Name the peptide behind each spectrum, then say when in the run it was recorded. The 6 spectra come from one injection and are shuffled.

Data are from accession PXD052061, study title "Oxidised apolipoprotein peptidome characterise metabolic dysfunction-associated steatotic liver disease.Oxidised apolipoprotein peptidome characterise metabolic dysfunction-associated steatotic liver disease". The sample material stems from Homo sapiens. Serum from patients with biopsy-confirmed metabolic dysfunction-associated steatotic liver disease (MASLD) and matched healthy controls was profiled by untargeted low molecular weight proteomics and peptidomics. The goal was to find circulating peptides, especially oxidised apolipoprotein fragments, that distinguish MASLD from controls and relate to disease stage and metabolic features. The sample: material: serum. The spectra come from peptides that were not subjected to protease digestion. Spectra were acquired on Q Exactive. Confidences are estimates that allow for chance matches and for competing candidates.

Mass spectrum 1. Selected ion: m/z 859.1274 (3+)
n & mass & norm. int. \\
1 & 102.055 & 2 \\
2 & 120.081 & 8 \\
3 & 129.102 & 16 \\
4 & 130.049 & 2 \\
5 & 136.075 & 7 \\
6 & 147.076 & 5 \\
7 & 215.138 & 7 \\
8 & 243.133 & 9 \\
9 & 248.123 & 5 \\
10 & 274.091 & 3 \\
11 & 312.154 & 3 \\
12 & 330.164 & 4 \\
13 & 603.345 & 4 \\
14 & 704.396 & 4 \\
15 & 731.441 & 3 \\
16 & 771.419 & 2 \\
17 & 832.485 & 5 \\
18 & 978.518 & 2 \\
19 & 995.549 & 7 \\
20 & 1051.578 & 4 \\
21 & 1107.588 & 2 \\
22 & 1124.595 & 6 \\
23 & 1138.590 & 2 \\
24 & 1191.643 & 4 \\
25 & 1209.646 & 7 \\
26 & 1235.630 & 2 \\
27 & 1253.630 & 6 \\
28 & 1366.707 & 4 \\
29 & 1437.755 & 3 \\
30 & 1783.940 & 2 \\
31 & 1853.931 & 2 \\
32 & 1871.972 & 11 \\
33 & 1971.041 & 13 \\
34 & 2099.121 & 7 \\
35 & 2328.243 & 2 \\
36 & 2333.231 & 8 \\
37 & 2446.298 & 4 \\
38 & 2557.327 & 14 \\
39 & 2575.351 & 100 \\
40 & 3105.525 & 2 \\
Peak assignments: immonium E (102.055), immonium F (120.081), y(1)-NH3 (130.049), immonium Y (136.075), y(1) (147.076), a(2) (215.138), b(2) (243.133), y(2) (248.123), b(3)-H2O (312.154), b(3) (330.164), y(5) (603.345), b(6) (704.396), y(6) (731.441), y(7) (832.485), y(8)-NH3 (978.518), y(8) (995.549), b(9) (1051.578), y(9) (1124.595), b(11)-H2O (1191.643), b(11) (1209.646), y(10)-H2O (1235.630), y(10) (1253.630), y(11) (1366.707), y(12) (1437.755), y(16) (1871.972), y(17) (1971.041), y(18) (2099.121), b(20) (2328.243), y(20) (2333.231), precursor (2575.351)
Possible identities:
1. LESFKVSFLSALEEYTKKLNTQ [0.99]
Elution time: 47.2 minutes

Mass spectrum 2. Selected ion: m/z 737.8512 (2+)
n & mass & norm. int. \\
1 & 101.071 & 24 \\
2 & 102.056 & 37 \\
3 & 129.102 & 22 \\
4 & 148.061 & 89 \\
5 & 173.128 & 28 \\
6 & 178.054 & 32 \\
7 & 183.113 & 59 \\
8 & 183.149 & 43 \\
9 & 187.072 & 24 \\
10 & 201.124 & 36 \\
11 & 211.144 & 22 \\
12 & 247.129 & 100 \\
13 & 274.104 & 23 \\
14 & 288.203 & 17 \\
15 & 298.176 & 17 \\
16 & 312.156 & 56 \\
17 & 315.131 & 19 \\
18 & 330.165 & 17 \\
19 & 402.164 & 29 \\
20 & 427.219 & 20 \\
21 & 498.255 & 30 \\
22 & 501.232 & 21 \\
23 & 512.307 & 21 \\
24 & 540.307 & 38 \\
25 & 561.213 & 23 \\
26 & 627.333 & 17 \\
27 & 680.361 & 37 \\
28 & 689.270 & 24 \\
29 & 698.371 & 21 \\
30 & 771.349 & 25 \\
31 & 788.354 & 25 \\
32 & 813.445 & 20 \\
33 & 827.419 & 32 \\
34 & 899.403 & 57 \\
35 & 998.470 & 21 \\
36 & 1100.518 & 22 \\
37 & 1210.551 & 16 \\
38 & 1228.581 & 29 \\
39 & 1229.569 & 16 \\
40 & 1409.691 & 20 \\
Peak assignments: immonium Q (101.071), immonium E (102.056), y(1) (148.061), a(2) (173.128), b(2)-H2O (183.113), internal PI-CO (183.149), internal GE (187.072), b(2) (201.124), internal PI (211.144), y(2) (247.129), internal ESG (274.104), internal PIS (298.176), b(3)-H2O (312.156), internal GEQ (315.131), b(3) (330.165), internal SGEQ (402.164), b(4) (427.219), internal PISAE (498.255), a(5) (512.307), b(5) (540.307), b(6) (627.333), b(7)-H2O (680.361), b(7) (698.371), b(8) (827.419), b(11) (1100.518), b(12)-H2O (1210.551), b(12) (1228.581)
Possible identities:
1. VTEPISAESGEQVE [0.99]
Elution time: 33.7 minutes

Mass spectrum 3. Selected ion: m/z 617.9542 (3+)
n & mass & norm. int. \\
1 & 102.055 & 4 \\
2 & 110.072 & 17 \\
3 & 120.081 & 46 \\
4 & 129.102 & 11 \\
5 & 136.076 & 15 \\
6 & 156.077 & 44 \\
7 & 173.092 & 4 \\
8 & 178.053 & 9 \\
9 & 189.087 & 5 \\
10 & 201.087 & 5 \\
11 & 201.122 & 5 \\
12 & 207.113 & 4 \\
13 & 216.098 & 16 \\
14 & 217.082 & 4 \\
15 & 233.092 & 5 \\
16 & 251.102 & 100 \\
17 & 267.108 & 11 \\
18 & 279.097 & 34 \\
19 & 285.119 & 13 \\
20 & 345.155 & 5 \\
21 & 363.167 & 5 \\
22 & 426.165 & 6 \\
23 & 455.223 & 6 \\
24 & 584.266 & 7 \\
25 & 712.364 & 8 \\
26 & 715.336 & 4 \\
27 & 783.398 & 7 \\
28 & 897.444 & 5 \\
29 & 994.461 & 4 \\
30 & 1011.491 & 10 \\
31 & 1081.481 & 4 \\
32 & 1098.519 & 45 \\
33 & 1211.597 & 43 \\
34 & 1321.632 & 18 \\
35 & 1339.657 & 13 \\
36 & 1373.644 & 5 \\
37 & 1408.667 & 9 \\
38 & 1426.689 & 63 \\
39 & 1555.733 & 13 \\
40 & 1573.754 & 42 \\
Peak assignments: immonium E (102.055), immonium H (110.072), immonium F (120.081), immonium Y (136.076), y(1) (156.077), internal EA-CO (173.092), internal EA (201.087), internal LS (201.122), internal SQ (216.098), a(2) (251.102), y(2)-H2O (267.108), b(2) (279.097), y(2) (285.119), internal FSQ-H2O (345.155), internal FSQ (363.167), b(3) (426.165), y(4) (455.223), y(5) (584.266), y(6) (712.364), y(7) (783.398), y(8) (897.444), y(9)-NH3 (994.461), y(9) (1011.491), y(10)-NH3 (1081.481), y(10) (1098.519), y(11) (1211.597), y(12)-H2O (1321.632), y(12) (1339.657), y(13)-H2O (1408.667), y(13) (1426.689), y(14)-H2O (1555.733), y(14) (1573.754)
Possible identities:
1. DYFSQLSNNAKEAVEH [0.99]
Elution time: 39.0 minutes

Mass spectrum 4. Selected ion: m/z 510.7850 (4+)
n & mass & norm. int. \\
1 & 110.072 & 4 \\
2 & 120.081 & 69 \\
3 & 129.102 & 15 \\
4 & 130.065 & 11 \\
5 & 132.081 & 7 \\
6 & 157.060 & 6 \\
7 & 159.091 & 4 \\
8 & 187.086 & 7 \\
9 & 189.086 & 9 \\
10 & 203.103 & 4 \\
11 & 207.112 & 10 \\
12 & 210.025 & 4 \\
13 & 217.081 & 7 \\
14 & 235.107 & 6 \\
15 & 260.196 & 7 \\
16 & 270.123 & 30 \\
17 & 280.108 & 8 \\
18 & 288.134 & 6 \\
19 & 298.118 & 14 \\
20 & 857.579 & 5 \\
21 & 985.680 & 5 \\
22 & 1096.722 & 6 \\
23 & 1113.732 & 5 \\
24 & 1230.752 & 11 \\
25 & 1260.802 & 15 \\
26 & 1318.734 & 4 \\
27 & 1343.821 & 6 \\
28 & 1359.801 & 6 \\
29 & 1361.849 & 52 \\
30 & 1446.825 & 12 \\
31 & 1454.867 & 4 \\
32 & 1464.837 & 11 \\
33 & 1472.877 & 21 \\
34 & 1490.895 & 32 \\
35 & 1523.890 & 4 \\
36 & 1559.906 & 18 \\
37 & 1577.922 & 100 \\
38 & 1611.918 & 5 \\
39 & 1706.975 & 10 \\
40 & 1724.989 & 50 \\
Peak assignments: immonium F (120.081), immonium W (159.091), internal SE-CO (189.086), internal FS-CO (207.112), internal SE (217.081), internal FS (235.107), y(2) (260.196), a(2) (288.134), b(2)-H2O (298.118), y(7) (857.579), y(8) (985.680), y(9) (1113.732), y(10) (1260.802), y(11) (1361.849), y(12)-H2O (1472.877), y(12) (1490.895), y(13)-H2O (1559.906), y(13) (1577.922), y(14)-H2O (1706.975), y(14) (1724.989)
Possible identities:
1. EWFSETFQKVKEKLKI [0.99]
Elution time: 42.5 minutes

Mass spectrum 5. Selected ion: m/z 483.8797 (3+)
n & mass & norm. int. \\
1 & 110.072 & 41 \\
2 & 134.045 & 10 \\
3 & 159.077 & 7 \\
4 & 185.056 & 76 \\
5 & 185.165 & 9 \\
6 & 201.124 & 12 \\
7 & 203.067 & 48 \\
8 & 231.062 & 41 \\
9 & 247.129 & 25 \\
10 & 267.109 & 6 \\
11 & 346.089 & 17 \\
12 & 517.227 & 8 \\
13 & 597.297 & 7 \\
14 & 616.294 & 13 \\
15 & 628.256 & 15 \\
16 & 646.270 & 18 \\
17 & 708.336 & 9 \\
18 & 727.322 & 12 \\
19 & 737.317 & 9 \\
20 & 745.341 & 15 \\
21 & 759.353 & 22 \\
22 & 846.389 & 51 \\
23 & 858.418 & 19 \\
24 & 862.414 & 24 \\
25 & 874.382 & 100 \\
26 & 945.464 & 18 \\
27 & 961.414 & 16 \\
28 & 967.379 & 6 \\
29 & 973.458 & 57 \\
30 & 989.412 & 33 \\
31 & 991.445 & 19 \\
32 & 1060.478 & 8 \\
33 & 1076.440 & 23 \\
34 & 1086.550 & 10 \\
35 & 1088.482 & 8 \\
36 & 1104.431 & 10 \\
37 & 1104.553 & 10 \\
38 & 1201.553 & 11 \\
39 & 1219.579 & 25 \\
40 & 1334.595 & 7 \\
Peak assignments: immonium H (110.072), y(1) (134.045), a(2) (203.067), b(2) (231.062), y(2) (247.129), internal EH (267.109), b(3) (346.089), y(6) (597.297), y(7)-NH3 (708.336), y(8) (862.414), b(9) (967.379), y(9)-H2O (973.458), y(9) (991.445), a(10) (1076.440), y(10)-H2O (1086.550), b(10) (1104.431), y(10) (1104.553), y(11)-H2O (1201.553), y(11) (1219.579), y(12) (1334.595)
Possible identities:
1. DDDLEHQGGHVLD [0.99]
Elution time: 30.3 minutes

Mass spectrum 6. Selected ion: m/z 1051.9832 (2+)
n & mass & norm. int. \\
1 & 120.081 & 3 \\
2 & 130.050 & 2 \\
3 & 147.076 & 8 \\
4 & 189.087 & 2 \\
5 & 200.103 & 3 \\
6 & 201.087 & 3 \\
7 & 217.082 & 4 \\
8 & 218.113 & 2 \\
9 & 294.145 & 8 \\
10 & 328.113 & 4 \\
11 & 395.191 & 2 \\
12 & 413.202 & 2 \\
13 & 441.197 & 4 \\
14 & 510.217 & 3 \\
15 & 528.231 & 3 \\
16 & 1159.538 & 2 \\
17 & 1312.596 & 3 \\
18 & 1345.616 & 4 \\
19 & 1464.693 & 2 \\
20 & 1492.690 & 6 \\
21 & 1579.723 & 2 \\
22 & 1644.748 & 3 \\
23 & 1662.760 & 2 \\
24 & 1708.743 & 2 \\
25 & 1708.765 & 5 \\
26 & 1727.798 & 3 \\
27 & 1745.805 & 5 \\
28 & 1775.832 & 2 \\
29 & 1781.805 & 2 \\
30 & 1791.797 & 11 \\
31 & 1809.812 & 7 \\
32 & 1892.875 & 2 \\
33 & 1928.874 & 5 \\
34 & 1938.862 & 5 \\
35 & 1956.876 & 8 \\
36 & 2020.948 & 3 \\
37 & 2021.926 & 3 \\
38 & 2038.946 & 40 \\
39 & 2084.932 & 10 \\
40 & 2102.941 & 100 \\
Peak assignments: immonium F (120.081), y(1)-NH3 (130.050), y(1) (147.076), y(2) (294.145), b(3) (328.113), y(3) (395.191), a(4) (413.202), b(4) (441.197), b(5)-H2O (510.217), b(5) (528.231), b(10) (1159.538), y(10)-CH4SO (1312.596), b(11) (1345.616), a(12) (1464.693), b(12) (1492.690), b(13) (1579.723), y(13)-H2O (1644.748), y(13) (1662.760), b(14) (1708.765), b(15)-CH4SO (1745.805), y(14) (1775.832), a(15) (1781.805), b(15)-H2O (1791.797), b(15) (1809.812), b(16)-CH4SO (1892.875), a(16) (1928.874), b(16)-H2O (1938.862), b(16) (1956.876), precursor (2102.941)
Possible identities:
1. [Gln->pyro-Glu]-QSELSAKM[Oxidation]REWFSETFQ [0.99]
Elution time: 43.6 minutes